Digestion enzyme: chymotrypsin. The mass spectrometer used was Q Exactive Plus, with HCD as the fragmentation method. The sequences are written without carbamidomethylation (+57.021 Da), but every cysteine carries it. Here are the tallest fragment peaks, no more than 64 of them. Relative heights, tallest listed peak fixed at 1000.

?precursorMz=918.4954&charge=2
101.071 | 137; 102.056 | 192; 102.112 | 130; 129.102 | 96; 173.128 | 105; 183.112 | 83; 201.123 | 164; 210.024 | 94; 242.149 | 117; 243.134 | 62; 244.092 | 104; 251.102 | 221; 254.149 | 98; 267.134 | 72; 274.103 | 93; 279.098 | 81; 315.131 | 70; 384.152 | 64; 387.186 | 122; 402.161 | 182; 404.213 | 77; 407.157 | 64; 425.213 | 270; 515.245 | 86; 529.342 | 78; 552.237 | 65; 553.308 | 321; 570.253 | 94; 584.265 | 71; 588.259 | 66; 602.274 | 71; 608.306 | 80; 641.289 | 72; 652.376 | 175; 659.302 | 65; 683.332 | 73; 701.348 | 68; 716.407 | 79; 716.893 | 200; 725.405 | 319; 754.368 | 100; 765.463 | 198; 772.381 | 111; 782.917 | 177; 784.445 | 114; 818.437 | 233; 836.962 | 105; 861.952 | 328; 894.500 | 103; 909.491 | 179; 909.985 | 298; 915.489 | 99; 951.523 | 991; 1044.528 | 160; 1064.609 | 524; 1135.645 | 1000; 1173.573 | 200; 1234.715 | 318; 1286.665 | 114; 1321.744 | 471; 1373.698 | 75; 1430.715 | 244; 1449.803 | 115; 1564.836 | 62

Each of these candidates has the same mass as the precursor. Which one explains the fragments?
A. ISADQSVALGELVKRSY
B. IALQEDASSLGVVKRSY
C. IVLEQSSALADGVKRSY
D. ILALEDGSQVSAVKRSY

Choice A (ISADQSVALGELVKRSY). Ion matches (b and y): 23 for A, 5 for B, 5 for C and 5 for D.

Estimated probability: 0.99
Explained peaks: imm(Q) at 101.071 | imm(E) at 102.056 | a2 at 173.128 | b2-18 at 183.112 | b2 at 201.123 | internal ALG at 242.149 | internal EL at 243.134 | internal DQ at 244.092 | y2-18 at 251.102 | b3-18 at 254.149 | internal SAD at 274.103 | internal ADQ at 315.131 | b4 at 387.186 | internal SADQ at 402.161 | y3 at 425.213 | b5 at 515.245 | y4 at 553.308 | b6-18 at 584.265 | b6 at 602.274 | y5 at 652.376 | b7-18 at 683.332 | b7 at 701.348 | y13-17^2+ at 716.893 | y13^2+ at 725.405 | b8-18 at 754.368 | y6 at 765.463 | b8 at 772.381 | y14^2+ at 782.917 | b15^2+ at 784.445 | y15^2+ at 818.437 | y16^2+ at 861.952 | y7 at 894.500 | prec-18^2+ at 909.491 | prec-17^2+ at 909.985 | y8 at 951.523 | y9 at 1064.609 | y10 at 1135.645 | y11 at 1234.715 | y12 at 1321.744 | y13 at 1449.803 | y14 at 1564.836